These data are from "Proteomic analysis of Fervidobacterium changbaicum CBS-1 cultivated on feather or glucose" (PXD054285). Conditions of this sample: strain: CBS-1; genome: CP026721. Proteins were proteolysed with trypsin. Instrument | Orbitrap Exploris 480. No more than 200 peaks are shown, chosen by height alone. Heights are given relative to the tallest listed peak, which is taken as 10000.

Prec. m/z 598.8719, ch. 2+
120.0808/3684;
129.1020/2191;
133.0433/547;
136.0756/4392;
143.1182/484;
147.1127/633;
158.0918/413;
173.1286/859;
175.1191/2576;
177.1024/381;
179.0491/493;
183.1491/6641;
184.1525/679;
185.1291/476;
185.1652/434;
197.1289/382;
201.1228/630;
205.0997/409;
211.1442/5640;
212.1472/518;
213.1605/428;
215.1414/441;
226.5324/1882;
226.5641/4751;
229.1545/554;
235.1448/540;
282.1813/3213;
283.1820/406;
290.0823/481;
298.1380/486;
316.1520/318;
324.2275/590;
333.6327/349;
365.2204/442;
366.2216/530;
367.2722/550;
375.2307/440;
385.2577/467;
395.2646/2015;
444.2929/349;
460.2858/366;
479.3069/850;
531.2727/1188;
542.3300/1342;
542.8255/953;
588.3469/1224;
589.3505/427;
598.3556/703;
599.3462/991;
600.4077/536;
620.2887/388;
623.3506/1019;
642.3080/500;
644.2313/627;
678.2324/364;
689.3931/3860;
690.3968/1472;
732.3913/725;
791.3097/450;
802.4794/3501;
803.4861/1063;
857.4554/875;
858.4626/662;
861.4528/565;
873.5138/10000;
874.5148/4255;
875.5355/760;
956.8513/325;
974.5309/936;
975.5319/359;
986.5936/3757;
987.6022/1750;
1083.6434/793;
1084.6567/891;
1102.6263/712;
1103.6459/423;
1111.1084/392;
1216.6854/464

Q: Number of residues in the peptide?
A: Number of residues: 11.

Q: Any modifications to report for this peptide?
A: No.

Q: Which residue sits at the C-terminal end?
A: Arginine (R).

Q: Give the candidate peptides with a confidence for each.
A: IPIAITVNLSR
Assignment confidence: almost certain

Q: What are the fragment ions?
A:
- 158.0918: y1-NH3
- 173.1286: internal TV-CO
- 175.1191: y1
- 183.1491: a2
- 184.1525: a2 13C
- 185.1291: internal IA
- 201.1228: internal TV
- 211.1442: b2
- 212.1472: b2 13C
- 282.1813: internal PIA
- 283.1820: internal PIA 13C
- 324.2275: b3
- 367.2722: a4
- 375.2307: y3
- 395.2646: b4
- 542.3300: y10++
- 588.3469: y5
- 589.3505: y5 13C
- 689.3931: y6
- 690.3968: y6 13C
- 802.4794: y7
- 803.4861: y7 13C
- 873.5138: y8
- 874.5148: y8 13C
- 986.5936: y9
- 987.6022: y9 13C
- 1083.6434: y10

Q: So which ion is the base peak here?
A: That peak, m/z 873.5138, is y8: the last 8 residues (AITVNLSR), charge 1+.

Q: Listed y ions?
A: y1, y3, y5, y6, y7, y8, y9 and y10.

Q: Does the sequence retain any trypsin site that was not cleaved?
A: No missed sites.

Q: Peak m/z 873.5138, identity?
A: The signal at m/z 873.5138 is annotated y8: the last 8 residues (AITVNLSR), charge 1+.